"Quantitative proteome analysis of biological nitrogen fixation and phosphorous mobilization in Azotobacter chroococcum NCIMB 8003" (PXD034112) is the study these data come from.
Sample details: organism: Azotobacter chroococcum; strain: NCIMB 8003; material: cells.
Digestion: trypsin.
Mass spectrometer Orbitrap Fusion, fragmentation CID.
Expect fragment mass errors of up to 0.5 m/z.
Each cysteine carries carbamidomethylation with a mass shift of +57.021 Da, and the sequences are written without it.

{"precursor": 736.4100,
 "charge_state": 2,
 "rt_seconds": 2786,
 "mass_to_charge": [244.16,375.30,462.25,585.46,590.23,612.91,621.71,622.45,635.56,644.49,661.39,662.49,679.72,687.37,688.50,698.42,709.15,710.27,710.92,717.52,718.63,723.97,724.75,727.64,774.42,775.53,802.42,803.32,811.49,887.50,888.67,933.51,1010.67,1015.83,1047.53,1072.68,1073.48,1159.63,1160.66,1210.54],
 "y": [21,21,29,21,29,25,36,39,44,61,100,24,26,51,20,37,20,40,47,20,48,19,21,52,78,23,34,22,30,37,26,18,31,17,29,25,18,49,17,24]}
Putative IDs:
1. IAQSGQIIAQSMPK - confident, 99%
Modifications: none
Formula: C63H110N18O20S
Precursor mass error: +12.9 ppm
Bond coverage: 10 of 13
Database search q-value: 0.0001
Stretches of unproven order: I1-A2, G5-Q6, P13-K14
Fragment ions:
244.16 y2
375.30 y3
462.25 y4
585.46 b6
590.23 y5
644.49 y12++
661.39 y6
662.49 y6 isotope
698.42 b7
727.64 parent-H2O++
774.42 y7
775.53 y7 isotope
811.49 b8
887.50 y8
888.67 y8 isotope
1010.67 b10
1072.68 y10
1073.48 y10 isotope
1159.63 y11
1160.66 y11 isotope